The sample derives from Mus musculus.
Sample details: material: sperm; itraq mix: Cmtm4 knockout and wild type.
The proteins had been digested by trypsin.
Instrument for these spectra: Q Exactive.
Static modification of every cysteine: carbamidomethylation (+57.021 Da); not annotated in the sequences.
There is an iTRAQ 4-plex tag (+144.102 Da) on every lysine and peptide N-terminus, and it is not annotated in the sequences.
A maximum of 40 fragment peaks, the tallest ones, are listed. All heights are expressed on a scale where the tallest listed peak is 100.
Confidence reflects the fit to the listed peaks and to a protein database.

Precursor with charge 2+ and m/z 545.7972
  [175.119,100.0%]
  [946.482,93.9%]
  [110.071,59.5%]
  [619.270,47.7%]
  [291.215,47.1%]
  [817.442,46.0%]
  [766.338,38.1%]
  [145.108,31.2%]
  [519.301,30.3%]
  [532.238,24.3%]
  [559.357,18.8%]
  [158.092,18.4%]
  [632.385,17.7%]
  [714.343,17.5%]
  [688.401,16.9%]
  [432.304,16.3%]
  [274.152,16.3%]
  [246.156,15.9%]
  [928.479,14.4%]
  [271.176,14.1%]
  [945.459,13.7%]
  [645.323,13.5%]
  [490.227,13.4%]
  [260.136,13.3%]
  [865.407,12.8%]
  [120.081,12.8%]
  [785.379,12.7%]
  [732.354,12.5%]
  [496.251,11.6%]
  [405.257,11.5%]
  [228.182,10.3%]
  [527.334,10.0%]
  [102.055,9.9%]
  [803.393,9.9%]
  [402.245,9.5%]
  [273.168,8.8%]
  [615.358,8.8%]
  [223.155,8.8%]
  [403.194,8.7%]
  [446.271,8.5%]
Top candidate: EEELSAIR
ID confidence: 0.85
Lower-ranked matches: EEELSALR (0.10)
I/L variants: identical fragment masses.
Mods: only the fixed ones | Elemental formula: C43[13C]3H79N12[15N]O17 | Monoisotopic mass: 1089.5788 Da
What each peak is, assuming the first: 102.055 = imm. E | 145.108 = cleaved tag | 158.092 = y1-NH3 | 175.119 = y1 | 246.156 = a1 | 271.176 = y2-NH3 | 274.152 = b1 | 403.194 = b2 | 446.271 = y4 | 532.238 = b3 | 559.357 = y5 | 645.323 = b4 | 688.401 = y6 | 714.343 = b5-H2O | 732.354 = b5 | 785.379 = b6-H2O | 803.393 = b6 | 817.442 = y7